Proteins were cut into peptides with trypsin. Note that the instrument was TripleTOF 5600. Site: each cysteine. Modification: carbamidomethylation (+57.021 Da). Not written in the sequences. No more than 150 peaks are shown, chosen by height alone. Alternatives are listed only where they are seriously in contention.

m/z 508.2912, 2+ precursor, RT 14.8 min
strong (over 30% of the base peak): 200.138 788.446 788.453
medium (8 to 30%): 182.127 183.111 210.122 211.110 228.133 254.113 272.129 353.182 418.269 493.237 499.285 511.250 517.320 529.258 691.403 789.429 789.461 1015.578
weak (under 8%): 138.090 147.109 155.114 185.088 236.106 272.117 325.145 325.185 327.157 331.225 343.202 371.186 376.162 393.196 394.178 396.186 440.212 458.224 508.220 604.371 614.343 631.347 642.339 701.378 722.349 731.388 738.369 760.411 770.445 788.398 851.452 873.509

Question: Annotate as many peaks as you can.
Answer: 147.109 y1, 200.138 a2, 210.122 b2-H2O, 211.110 b2-NH3, 228.133 b2, 325.185 b3, 331.225 y3, 371.186 internal-VPSS, 418.269 y4, 458.224 internal-PSSVS, 499.285 p-H2O++, 517.320 y5, 529.258 internal-PSSVSA, 604.371 y6, 691.403 y7, 738.369 b8-H2O, 770.445 y8-H2O, 788.453 y8, 789.461 y8 13C, 851.452 b9-H2O, 1015.578 p

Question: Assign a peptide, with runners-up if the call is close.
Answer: QVPSSVSAIK
Conf.: almost certain

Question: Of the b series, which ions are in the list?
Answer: b2 and b3.